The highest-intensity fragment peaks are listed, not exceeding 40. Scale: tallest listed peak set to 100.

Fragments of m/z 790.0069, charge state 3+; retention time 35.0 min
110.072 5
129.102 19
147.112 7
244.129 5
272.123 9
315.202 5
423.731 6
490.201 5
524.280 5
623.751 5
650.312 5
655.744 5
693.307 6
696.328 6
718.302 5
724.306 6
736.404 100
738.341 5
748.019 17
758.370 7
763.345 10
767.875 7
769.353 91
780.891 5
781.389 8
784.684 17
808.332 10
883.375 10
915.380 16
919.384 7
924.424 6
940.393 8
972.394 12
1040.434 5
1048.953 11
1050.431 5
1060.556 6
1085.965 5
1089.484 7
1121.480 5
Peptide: N[+0.9840]GVTTSDKDVADNNQDNEDTSK
Certainty: 85%
PTMs: deamidation on N1
Elemental formula: C91H146N28O46
Calculated monoisotopic mass: 2366.9946 Da
Share of listed intensity explained: 19%
Annotated peaks: y1 (147.112); y6 (693.307); y7 (808.332); y9 (1050.431); y19++ (1048.953); b3 (272.123); b9 (919.384); y1-H2O (129.102); y19-NH3++ (1040.434); y20-H2O++ (1089.484); a3 (244.129)

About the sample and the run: Protease: trypsin. The measurements used Orbitrap Exploris 480 as the mass spectrometer and HCD for fragmentation.